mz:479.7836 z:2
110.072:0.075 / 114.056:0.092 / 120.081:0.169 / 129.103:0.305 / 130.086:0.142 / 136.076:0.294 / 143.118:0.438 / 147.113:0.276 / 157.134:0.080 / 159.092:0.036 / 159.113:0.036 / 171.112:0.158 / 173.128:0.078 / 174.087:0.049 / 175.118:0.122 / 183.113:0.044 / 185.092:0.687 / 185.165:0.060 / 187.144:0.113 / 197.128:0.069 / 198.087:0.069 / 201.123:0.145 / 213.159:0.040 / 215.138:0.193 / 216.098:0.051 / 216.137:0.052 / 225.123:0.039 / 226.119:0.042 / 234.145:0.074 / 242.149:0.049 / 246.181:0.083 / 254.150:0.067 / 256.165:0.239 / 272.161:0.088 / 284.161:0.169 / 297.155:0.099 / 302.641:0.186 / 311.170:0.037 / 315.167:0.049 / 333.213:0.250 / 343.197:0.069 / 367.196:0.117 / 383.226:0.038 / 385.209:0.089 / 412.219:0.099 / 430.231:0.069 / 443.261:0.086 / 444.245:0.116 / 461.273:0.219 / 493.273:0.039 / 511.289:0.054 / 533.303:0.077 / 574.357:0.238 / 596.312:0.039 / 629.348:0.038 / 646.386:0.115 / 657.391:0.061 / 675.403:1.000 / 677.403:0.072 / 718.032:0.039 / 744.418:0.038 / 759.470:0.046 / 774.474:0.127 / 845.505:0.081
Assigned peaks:
| m/z | ion |
|---|---|
| 147.113 | y1 |
| 246.181 | y2 |
| 333.213 | y3 |
| 461.273 | y4 |
| 574.357 | y5 |
| 675.403 | y6 |
| 774.474 | y7 |
| 845.505 | y8 |
| 114.056 | b1 |
| 185.092 | b2 |
| 284.161 | b3 |
| 385.209 | b4 |
| 129.103 | y1-H2O |
| 130.086 | y1-NH3 |
| 443.261 | y4-H2O |
| 444.245 | y4-NH3 |
| 657.391 | y6-H2O |
| 367.196 | b4-H2O |
| 256.165 | a3 |
| 143.118 | internal AV-CO |
| 171.112 | internal AV |
| 173.128 | internal VT-CO |
| 183.113 | internal VT-H2O |
| 187.144 | internal TI-CO |
| 197.128 | internal TI-H2O |
| 198.087 | internal QS-H2O |
| 201.123 | internal VT |
| 215.138 | internal TI |
| 216.098 | internal QS |
| 242.149 | internal IQ |
| 254.150 | internal AVT-H2O |
| 272.161 | internal AVT |
| 297.155 | internal QSV-H2O |
| 315.167 | internal QSV |
| 343.197 | internal TIQ |
| 430.231 | internal TIQS |
Top candidate: (ac)-AAVTIQSVK (confidence 99%)
Elemental formula: C42H75N11O14
Calculated mass: 957.5495 Da
Error: +3.3 ppm
Explained intensity: 75%
Source protein: phosphopyruvate hydratase (LOC100834645, I1H1T8)
Residues: 2-10
Species: Brachypodium distachyon
Neutral mass: 957.553 Da

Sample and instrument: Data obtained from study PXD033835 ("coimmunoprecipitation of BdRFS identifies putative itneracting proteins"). Source species: Brachypodium distachyon. Co-IP eluates run briefly on 12.5% SDS-PAGE, excised as single band, reduced, alkylated, in-gel trypsin digested; nanoLC on C18 PepMap 25 cm, 30 min gradient; Q Exactive HF-X top-15 DDA with HCD. Sample conditions: material: leaf; health: healthy; extract: co-immunoprecipitation eluate, in-gel trypsin digest. Proteins were subjected to digestion with trypsin. How were the ions fragmented? By HCD.